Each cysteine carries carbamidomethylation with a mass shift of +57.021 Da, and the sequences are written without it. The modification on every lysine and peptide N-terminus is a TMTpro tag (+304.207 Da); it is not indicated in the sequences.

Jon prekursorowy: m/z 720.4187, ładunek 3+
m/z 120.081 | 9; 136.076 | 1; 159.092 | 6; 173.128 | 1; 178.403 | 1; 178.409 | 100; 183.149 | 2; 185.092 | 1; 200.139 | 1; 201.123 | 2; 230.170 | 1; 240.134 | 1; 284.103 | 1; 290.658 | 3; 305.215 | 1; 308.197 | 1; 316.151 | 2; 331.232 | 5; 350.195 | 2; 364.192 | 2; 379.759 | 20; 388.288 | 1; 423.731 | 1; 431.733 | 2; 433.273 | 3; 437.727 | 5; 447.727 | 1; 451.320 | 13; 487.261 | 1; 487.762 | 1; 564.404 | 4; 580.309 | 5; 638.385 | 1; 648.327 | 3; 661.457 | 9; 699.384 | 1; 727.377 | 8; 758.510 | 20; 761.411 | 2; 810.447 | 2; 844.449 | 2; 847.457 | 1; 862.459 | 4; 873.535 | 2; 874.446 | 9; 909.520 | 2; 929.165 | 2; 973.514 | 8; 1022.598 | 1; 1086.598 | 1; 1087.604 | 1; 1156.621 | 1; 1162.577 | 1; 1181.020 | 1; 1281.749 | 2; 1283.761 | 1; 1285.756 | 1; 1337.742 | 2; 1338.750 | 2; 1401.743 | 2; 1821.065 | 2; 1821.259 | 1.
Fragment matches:
y1 451.320
y2 564.404
y3 661.457
y3^2+ 331.232
y4 758.510
y4^2+ 379.759
y5 873.535
b1 433.273
b2 580.309
b3 727.377
b4 874.446
b5 973.514
b6 1086.598
b9 1401.743
b4-CH4SO 810.447
b5-CH4SO 909.520
b6-CH4SO 1022.598
b9-CH4SO 1337.742
a3 699.384
int IS-CO 173.128
int IS 201.123
int PPI 308.197
int SLD 316.151
imm F 120.081
cleaved tag 305.215
b6 isotope 1087.604
b9-CH4SO isotope 1338.750
Interpretation: QM[Oxidation]FFVISLDPPIK (confidence 99%)
Formula: C90[13C]14H165N17[15N]4O25S | Precursor error: -0.7 ppm | Bonds covered: 11 of 12 | Observed mass: 2158.234 Da | Order not fixed by the main ion series: S7-L8

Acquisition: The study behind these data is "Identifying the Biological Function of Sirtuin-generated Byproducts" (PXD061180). Sample source (organism): Homo sapiens. Conditions of this sample: strain: HCT116; material: cell lysate; extract: soluble fraction after 48-58 °C heat gradient; multiplexed treatments: water control, O-acetyl-ADP-ribose, ADP-ribose, nicotinamide, NAD, AMP (1 mM each). Protease used: trypsin. Fragmentation was carried out by HCD, with Orbitrap Fusion Lumos as the instrument.